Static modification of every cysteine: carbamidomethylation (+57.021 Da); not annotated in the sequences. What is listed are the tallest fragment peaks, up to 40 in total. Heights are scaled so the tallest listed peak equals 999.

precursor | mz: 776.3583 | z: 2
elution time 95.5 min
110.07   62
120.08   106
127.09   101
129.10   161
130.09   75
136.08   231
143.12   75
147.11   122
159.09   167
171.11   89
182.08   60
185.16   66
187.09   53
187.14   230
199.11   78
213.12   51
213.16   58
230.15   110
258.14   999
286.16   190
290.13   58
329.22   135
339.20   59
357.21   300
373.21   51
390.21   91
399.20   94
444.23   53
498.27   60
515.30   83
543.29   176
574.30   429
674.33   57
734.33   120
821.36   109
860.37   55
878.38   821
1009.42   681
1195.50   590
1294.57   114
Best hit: SGIVWMGSCPSGWK (99%)
Mods: only the fixed ones
Monoisotopic mass: 1550.7010 Da
Bonds covered: 9 of 13
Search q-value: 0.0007
Peptide ends: one end was not made by the enzyme
Peak annotations:
110.07   62 [?]
120.08   106 [?]
127.09   101 [?]
129.10   161 [y1-H2O]
130.09   75 [y1-NH3]
136.08   231 [?]
143.12   75 [int. GI-CO]
147.11   122 [y1]
159.09   167 [imm(W)]
171.11   89 [int. GI]
182.08   60 [?]
185.16   66 [int. IV-CO]
187.09   53 [?]
187.14   230 [?]
199.11   78 [?]
213.12   51 [?]
213.16   58 [int. IV]
230.15   110 [a3]
258.14   999 [b3]
286.16   190 [int. VW]
290.13   58 [?]
329.22   135 [a4]
339.20   59 [b4-H2O]
357.21   300 [b4]
373.21   51 [?]
390.21   91 [y3]
399.20   94 [?]
444.23   53 [?]
498.27   60 [?]
515.30   83 [a5]
543.29   176 [b5]
574.30   429 [y5]
674.33   57 [b6]
734.33   120 [y6]
821.36   109 [y7]
860.37   55 [y8-H2O]
878.38   821 [y8]
1009.42   681 [y9]
1195.50   590 [y10]
1294.57   114 [y11]

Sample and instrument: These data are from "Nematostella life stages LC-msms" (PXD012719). The sample under study is from Nematostella vectensis. Peptides were produced with trypsin as the protease. Instrument used: Q Exactive. Fragmentation used: HCD.